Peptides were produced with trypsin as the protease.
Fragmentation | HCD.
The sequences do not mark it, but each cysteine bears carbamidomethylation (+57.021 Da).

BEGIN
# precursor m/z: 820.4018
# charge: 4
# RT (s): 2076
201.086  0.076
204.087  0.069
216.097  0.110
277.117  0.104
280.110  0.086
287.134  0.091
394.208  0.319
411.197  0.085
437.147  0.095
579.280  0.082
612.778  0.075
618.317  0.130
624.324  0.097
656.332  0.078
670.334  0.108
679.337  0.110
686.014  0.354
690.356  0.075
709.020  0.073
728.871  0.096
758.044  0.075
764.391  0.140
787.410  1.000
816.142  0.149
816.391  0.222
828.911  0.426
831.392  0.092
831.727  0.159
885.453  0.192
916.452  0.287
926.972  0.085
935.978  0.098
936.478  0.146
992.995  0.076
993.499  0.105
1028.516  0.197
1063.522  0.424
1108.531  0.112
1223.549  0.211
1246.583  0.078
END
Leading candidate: ISAEKAYHEQLSVAEITNACFEPANQMVK
Confidence in the match: 0.90
Could also be: none
PTMs: only the fixed ones
Monoisotopic mass: 3277.5747 Da
Mass error: +1.0 ppm
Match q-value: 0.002
Neutral mass: 3277.578 Da
Interpreted peaks: 201.086 internal AE; 216.097 internal TN; 277.117 internal FE; 287.134 internal TNA; 394.208 y(7)²⁺; 411.197 internal PANQ; 437.147 internal CFE; 579.280 b(10)²⁺; 624.324 b(17)³⁺; 670.334 b(12)-H2O²⁺; 679.337 b(12)²⁺; 686.014 b(19)³⁺; 690.356 y(6); 728.871 b(13)²⁺; 764.391 b(14)²⁺; 787.410 y(7); 816.142 precursor-NH3⁴⁺; 816.391 precursor-NH3⁴⁺ isotope; 828.911 b(15)²⁺; 831.392 b(22)³⁺; 831.727 b(22)³⁺ isotope; 885.453 b(16)²⁺; 916.452 y(8); 926.972 b(17)-H2O²⁺; 935.978 b(17)²⁺; 936.478 b(17)²⁺ isotope; 992.995 b(18)²⁺; 993.499 b(18)²⁺ isotope; 1028.516 b(19)²⁺; 1063.522 y(9); 1108.531 b(20)²⁺; 1223.549 y(10); 1246.583 b(22)²⁺